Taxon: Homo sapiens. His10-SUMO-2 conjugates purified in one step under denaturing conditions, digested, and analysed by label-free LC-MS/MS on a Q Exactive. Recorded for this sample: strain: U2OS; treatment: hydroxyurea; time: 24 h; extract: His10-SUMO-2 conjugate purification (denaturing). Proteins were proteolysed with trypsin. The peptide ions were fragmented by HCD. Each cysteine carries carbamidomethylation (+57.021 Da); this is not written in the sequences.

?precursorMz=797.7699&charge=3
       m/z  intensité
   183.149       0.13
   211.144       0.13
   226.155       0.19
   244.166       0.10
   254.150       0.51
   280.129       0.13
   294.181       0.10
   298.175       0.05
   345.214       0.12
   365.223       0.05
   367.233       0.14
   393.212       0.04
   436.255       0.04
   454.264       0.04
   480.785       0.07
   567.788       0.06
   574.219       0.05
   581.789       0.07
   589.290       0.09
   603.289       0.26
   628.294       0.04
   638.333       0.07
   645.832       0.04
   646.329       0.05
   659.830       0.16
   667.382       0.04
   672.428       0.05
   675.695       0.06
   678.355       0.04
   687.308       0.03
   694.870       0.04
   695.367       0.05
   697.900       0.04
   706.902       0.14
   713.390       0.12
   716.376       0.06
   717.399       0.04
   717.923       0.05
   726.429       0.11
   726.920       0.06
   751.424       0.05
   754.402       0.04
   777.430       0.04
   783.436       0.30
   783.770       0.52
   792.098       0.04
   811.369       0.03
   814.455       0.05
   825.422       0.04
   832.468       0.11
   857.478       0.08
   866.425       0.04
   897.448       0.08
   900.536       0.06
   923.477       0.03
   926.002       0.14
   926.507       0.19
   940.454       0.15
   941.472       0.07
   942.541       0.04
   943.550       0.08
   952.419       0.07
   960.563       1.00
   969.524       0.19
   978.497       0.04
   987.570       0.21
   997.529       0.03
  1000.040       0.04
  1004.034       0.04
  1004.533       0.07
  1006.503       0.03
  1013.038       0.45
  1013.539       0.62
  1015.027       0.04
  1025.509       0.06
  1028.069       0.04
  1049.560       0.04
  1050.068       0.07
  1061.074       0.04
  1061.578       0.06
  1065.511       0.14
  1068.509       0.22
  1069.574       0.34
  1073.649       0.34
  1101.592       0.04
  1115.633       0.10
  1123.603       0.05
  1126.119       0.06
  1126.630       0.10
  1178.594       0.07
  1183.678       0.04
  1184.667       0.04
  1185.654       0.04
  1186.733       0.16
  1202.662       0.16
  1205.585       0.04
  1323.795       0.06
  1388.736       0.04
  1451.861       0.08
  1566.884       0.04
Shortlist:
1. [Carbamyl]-PLLSSHFDQHLLPQRVSVFK (secure, 99%)
Mods: carbamylation on the N-terminus | Theoretical neutral mass: 2390.2859 Da | Precursor error: +0.8 ppm | Share of listed intensity explained: 63% | Neutral mass: 2390.288 Da | Stretches of unproven order: P13-S17, F19-K20
Labelled peaks:
960.563	y8
1013.539	y17 2+ iso1
254.150	b2
1013.038	y17 2+
1073.649	y9
1069.574	y18 2+
603.289	b10 2+
1068.509	b9
926.507	y15 2+ iso1
969.524	y16 2+
226.155	a2
1186.733	y10
659.830	b11 2+
940.454	b8
926.002	y15 2+
367.233	b3
211.144	LP internal
183.149	LP-CO internal
713.390	y18 3+
726.429	y12 2+
1126.630	y19 2+ iso1
294.181	y2
857.478	y14 2+
1451.861	y12
943.550	y8-NH3
1004.533	y17-NH3 2+
1050.068	b18 2+ iso1
480.785	y8 2+
1126.119	y19 2+
716.376	b12 2+
1061.578	y18-NH3 2+ iso1
675.695	y17 3+
1323.795	y11
717.923	y12-NH3 2+
1061.074	y18-NH3 2+
454.264	b4
1049.560	b18 2+
1004.034	y17-H2O 2+
942.541	y8-H2O
678.355	b6
1000.040	b17 2+
436.255	b4-H2O
792.098	precursor-NH3 3+
1566.884	y13
825.422	b7
1205.585	b10